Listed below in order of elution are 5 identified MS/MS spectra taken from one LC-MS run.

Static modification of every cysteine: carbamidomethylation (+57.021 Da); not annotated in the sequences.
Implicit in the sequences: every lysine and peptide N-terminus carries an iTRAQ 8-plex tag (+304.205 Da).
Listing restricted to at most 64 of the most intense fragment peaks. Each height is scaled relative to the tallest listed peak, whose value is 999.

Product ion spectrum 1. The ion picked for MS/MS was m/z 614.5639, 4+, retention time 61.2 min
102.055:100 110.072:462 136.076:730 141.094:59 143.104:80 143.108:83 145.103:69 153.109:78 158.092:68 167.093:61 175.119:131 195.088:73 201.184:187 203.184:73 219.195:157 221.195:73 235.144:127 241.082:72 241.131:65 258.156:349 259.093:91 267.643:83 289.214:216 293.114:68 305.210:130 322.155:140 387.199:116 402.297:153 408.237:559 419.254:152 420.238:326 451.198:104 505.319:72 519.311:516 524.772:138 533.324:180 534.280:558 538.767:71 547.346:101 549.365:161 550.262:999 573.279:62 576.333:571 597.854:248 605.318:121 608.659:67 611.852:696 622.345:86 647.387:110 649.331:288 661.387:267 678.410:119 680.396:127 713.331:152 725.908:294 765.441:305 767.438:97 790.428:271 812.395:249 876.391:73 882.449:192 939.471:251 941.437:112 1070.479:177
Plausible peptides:
  NDAKNAVEEYVYEM[Oxidation]R	confident, 98%
Explained peaks: y(4)-CH4SO at 550.262 | immonium Y at 136.076 | b(6) 2+ at 611.852 | b(5) 2+ at 576.333 | b(2) at 534.280 | b(4) 2+ at 519.311 | y(2)-CH4SO at 258.156 | b(8) 2+ at 725.908 | y(5)-CH4SO at 649.331 | b(9) 2+ at 790.428 | b(7) 2+ at 661.387 | y(6)-CH4SO at 812.395 | y(8)-CH4SO at 1070.479 | y(5) at 713.331 | b(1) at 419.254 | y(2) at 322.155 | y(1) at 175.119 | tag ion at 305.210 | b(3) at 605.318 | y(3)-CH4SO at 387.199 | y(7)-CH4SO at 941.437 | y(3) at 451.198 | immonium E at 102.055 | y(6) at 876.391 | y(1)-NH3 at 158.092

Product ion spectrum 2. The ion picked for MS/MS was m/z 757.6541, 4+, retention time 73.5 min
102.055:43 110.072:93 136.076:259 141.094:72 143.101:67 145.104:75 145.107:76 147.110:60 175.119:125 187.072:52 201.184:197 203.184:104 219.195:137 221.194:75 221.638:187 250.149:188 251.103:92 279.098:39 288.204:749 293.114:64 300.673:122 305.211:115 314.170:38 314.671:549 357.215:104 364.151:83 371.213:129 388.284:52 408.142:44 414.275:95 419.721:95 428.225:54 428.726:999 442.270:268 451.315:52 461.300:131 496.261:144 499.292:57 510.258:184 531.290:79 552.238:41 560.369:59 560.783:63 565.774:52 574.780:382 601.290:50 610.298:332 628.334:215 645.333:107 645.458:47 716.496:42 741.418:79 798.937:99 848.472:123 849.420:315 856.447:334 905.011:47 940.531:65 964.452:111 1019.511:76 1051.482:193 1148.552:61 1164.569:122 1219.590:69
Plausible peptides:
  HGEIDYEAIVKLSDGFNGADLR	confident, 99%
Explained peaks: b(5) 2+ at 428.726 | y(2) at 288.204 | b(3) 2+ at 314.671 | b(7) 2+ at 574.780 | b(5) at 856.447 | b(8) 2+ at 610.298 | y(8) at 849.420 | b(1) at 442.270 | immonium Y at 136.076 | b(3) at 628.334 | y(10) at 1051.482 | b(2) 2+ at 250.149 | b(1) 2+ at 221.638 | b(6) 2+ at 510.258 | b(4) 2+ at 371.213 | y(1) at 175.119 | y(13) 2+ at 848.472 | y(11) at 1164.569 | tag ion at 305.211 | y(9) at 964.452 | y(6) at 645.333 | y(12) 2+ at 798.937 | b(5)-H2O 2+ at 419.721 | a(1) at 414.275 | immonium H at 110.072 | internal DY-CO at 251.103 | internal YEA at 364.151 | b(4) at 741.418 | y(5) at 531.290 | b(6) at 1019.511 | b(8) at 1219.590 | y(15) 2+ at 940.531 | internal YE at 293.114 | b(7) at 1148.552 | b(2) at 499.292 | internal GE at 187.072 | b(7)-H2O 2+ at 565.774 | b(8)-H2O 2+ at 601.290 | y(14) 2+ at 905.011 | internal IVK at 645.458 | internal DYE at 408.142 | immonium E at 102.055 | internal AIVK at 716.496 | internal DY at 279.098 | internal EAI at 314.170

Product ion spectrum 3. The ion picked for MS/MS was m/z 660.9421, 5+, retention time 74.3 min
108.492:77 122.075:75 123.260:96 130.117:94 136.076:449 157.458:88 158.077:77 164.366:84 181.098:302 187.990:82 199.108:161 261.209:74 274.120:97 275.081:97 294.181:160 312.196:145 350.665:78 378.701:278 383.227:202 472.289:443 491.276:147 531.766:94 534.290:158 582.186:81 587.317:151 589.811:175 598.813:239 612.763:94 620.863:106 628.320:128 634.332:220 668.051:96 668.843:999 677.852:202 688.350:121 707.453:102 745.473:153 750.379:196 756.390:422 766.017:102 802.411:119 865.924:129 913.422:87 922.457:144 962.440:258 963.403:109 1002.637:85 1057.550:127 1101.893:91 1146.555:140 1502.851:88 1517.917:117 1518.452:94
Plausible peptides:
  ADHQPLTEASYVNLPTIALCNTDSPLR	confident, 99%
Explained peaks: b(10)-H2O 2+ at 668.843 | immonium Y at 136.076 | y(4) at 472.289 | b(4) at 756.390 | internal PT-H2O at 181.098 | b(4) 2+ at 378.701 | y(8) at 962.440 | b(8) 2+ at 598.813 | b(9) 2+ at 634.332 | internal PTIA at 383.227 | b(10) 2+ at 677.852 | b(11)-H2O 2+ at 750.379 | b(8)-H2O 2+ at 589.811 | internal PT at 199.108 | internal PLT-H2O at 294.181 | b(7) 2+ at 534.290 | y(5) at 587.317 | b(2) at 491.276 | internal PLT at 312.196 | b(14) 2+ at 922.457 | y(10) at 1146.555 | b(13) 2+ at 865.924 | b(3) at 628.320 | y(6) at 688.350 | y(7) at 802.411 | internal LC at 274.120 | internal CN at 275.081

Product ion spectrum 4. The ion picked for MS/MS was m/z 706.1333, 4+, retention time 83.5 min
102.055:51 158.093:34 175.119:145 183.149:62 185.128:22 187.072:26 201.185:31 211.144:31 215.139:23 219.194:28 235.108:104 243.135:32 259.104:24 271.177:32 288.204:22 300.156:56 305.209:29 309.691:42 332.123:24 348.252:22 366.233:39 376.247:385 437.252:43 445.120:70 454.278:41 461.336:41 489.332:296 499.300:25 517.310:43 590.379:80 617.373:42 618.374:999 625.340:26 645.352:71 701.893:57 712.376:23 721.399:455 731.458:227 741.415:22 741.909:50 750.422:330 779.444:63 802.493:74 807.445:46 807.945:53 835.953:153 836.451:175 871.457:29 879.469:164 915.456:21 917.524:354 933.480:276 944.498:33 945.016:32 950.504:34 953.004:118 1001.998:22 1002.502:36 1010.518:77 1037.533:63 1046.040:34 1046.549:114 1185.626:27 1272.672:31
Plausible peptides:
  ALEIADFSGNPLSRLPDGFTQLR	confident, 99%
Explained peaks: b(3) at 618.374 | y(6) at 721.399 | b(1) at 376.247 | b(6) at 917.524 | y(13) 2+ at 750.422 | b(2) at 489.332 | y(8) at 933.480 | b(4) at 731.458 | y(15) 2+ 13C at 836.451 | y(16) 2+ at 879.469 | y(15) 2+ at 835.953 | y(1) at 175.119 | y(17) 2+ at 953.004 | internal FS at 235.108 | a(3) at 590.379 | y(18) 2+ at 1010.518 | b(5) at 802.493 | y(11) 2+ at 645.352 | y(19)-NH3 2+ at 1037.533 | internal PL-CO at 183.149 | y(12) 2+ at 701.893 | internal IAD at 300.156 | y(14) 2+ 13C at 807.945 | immonium E at 102.055 | y(13)-NH3 2+ at 741.909 | y(14) 2+ at 807.445 | y(4) at 517.310 | internal PLSR at 454.278 | a(2) at 461.336 | y(18)-NH3 2+ 13C at 1002.502 | y(1)-NH3 at 158.093 | y(19) 2+ at 1046.040 | y(17)-NH3 2+ at 944.498 | internal LE at 243.135 | y(2)-NH3 at 271.177 | b(15) 2+ at 945.016 | internal PL at 211.144 | y(11)-NH3 at 1272.672 | tag ion at 305.209 | y(10)-NH3 at 1185.626 | internal AD at 187.072 | y(4)-H2O at 499.300 | internal SGN at 259.104 | internal LE-CO at 215.139 | y(2) at 288.204 | y(13)-H2O 2+ at 741.415 | a(1) at 348.252 | internal IA at 185.128 | y(18)-NH3 2+ at 1001.998

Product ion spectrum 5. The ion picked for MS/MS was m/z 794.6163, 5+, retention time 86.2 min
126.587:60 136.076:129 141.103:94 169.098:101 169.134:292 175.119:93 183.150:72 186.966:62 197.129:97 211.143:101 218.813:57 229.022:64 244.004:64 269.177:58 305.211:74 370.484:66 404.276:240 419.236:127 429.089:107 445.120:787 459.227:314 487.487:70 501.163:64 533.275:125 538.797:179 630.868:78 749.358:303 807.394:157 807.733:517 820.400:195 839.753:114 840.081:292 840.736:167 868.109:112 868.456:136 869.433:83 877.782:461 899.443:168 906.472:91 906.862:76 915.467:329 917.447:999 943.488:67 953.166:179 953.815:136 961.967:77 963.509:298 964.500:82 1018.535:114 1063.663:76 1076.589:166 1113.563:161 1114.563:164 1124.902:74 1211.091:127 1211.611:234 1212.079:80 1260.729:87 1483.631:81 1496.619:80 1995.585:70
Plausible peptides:
  VSQAASDLLAYCEAHVREDPLIIPVPASENPFR	probable, 90%
Explained peaks: y(8) at 917.447 | y(8) 2+ at 459.227 | y(6) at 749.358 | b(7) at 963.509 | b(20) 3+ 13C at 840.081 | b(1) at 404.276 | y(7) at 820.400 | y(8)-H2O at 899.443 | b(8) at 1076.589 | y(10) 13C at 1114.563 | y(10) at 1113.563 | b(19) 3+ at 807.394 | immonium Y at 136.076 | y(3) at 419.236 | y(4) at 533.275 | b(20) 3+ at 839.753 | y(1) at 175.119 | b(10) at 1260.729 | b(7) 13C at 964.500 | tag ion at 305.211

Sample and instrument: Organism of origin: Rattus rattus. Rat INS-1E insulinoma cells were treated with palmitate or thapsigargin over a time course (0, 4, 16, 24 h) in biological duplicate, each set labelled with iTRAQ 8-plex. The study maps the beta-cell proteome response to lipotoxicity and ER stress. Sample details: material: INS-1E insulinoma cells; strain: INS-1E. Cleavage enzyme: trypsin. Instrument: LTQ Orbitrap Velos, HCD.